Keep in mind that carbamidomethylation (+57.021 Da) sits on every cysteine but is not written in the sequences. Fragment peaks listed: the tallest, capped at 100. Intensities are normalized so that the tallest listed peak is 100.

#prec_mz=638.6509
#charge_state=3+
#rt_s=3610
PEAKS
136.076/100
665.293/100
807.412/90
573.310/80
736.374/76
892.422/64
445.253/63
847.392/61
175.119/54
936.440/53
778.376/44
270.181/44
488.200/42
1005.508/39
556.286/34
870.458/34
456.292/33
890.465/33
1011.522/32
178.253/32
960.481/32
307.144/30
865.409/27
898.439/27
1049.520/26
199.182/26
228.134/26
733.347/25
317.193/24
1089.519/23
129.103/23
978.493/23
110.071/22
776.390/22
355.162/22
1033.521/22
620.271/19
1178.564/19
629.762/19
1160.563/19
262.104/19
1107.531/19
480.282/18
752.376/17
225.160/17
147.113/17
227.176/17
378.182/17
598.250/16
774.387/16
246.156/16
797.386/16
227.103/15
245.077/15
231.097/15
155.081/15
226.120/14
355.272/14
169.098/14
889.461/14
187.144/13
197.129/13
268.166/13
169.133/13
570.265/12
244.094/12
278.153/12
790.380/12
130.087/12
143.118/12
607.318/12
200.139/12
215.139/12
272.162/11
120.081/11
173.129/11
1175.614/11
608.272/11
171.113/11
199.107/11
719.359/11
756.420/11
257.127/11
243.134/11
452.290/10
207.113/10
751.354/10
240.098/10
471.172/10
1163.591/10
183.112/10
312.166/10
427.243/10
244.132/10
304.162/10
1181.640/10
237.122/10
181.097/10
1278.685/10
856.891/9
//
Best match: EEIEHLNLEAYQQAAR 98%
Modified residues: none | Elemental formula: C82H128N24O29 | Precursor error: +1.5 ppm | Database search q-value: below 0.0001 | Observed mass: 1912.931 Da | Residues whose order the peaks leave open: E1-L6
Marked peaks: 175.119 = y1, 246.156 = y2, 317.193 = y3, 445.253 = y4, 573.310 = y5, 736.374 = y6, 807.412 = y7, 1163.591 = y10, 751.354 = b6, 865.409 = b7, 978.493 = b8, 1107.531 = b9, 1178.564 = b10, 427.243 = y4-H2O, 556.286 = y5-NH3, 790.380 = y7-NH3, 620.271 = b5-H2O, 733.347 = b6-H2O, 847.392 = b7-H2O, 960.481 = b8-H2O, 1089.519 = b9-H2O, 1160.563 = b10-H2O, 231.097 = a2, 200.139 = int(LN-CO), 215.139 = int(EI-CO), 228.134 = int(LN), 243.134 = int(EI), 110.071 = Imm-H, 136.076 = Imm-Y
Probably mixed in: AATYNNWPALR [z=2] - 456.292 = y4, 756.420 = y6, 870.458 = y7, 1033.521 = y8

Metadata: This one is from Moorella thermoacetica ATCC 39073. Proteins extracted with 1% SDS and 8 M urea, sonicated, trypsin digested, C18 spin column cleanup; EASY-nano-LC 1200 coupled to Orbitrap Fusion Lumos, DDA, label-free. The sample: strain: ATCC 39073. The sample was digested using trypsin. Precursors were fragmented using HCD; instrument: Orbitrap Fusion Lumos.